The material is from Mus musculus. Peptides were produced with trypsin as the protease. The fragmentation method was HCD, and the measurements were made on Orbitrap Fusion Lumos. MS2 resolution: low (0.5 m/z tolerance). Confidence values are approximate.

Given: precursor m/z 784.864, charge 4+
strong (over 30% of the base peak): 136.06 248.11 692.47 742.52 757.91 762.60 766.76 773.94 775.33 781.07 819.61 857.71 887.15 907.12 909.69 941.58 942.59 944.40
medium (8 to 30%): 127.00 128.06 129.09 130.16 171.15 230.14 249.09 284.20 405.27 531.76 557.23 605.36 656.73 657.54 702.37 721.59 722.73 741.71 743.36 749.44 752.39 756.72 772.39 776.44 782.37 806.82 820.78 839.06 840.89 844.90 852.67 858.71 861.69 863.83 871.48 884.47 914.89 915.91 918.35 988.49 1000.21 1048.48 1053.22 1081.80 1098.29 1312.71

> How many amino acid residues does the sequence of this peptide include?
A total of 29 residues.

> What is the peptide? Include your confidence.
1. LYQLSPADSGEYVCQVAGSSHPEHEASFK, confident

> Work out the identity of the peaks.
| m/z | ion |
|---|---|
| 129.09 | y1-H2O |
| 136.06 | imm(Y) |
| 405.27 | b3 |
| 605.36 | b5 |
| 692.47 | y13^2+ |
| 702.37 | b6 |
| 721.59 | y20^3+ |
| 741.71 | y14^2+ |
| 844.90 | y24^3+ |
| 857.71 | y16^2+ |
| 871.48 | b8-NH3 |
| 907.12 | y17^2+ |
| 941.58 | b18^2+ |
| 944.40 | y8 |
| 988.49 | y18^2+ |
| 1053.22 | y19^2+ |
| 1081.80 | y20^2+ or y9 |
| 1312.71 | y12 |

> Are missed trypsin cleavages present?
The peptide contains none.

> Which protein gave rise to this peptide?
Basement membrane-specific heparan sulfate proteoglycan core protein (Hspg2, Q05793), residues 2300 to 2328.

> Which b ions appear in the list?
b3, b5, b6 and b18.